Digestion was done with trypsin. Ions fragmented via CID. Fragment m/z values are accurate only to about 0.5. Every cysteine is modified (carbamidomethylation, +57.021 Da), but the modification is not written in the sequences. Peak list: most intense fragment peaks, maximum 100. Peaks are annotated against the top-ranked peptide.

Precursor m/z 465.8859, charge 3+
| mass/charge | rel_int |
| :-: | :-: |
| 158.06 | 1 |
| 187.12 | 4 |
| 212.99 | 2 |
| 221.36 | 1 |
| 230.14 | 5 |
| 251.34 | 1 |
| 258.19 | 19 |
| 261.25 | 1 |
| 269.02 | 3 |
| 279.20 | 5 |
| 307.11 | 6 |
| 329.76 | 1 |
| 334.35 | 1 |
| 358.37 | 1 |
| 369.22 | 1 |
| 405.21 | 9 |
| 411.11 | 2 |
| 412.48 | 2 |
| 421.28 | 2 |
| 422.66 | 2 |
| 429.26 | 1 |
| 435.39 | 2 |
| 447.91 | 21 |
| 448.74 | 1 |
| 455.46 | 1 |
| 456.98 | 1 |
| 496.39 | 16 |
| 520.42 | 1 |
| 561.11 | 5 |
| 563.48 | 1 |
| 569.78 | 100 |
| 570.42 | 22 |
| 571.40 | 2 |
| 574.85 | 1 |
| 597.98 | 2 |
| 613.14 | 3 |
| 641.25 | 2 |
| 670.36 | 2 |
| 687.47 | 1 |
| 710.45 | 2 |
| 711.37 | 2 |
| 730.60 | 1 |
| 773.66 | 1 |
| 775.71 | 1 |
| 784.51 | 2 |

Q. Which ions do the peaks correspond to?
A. y_5++ 279.20; y_9++ 496.39; y_10++ +F 569.78; b_2 +AW 258.19; b_3 +F 405.21; b_7-H2O++ 411.11; a_2 230.14

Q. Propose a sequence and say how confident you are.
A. AWFFADTSGTHR 0.99

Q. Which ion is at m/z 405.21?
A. The signal at m/z 405.21 corresponds to b_3, namely the first 3 residues (AWF), charge 1+.

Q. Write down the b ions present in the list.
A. b2 and b3.

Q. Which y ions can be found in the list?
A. y5, y9 and y10.

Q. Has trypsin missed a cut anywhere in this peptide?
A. No missed sites.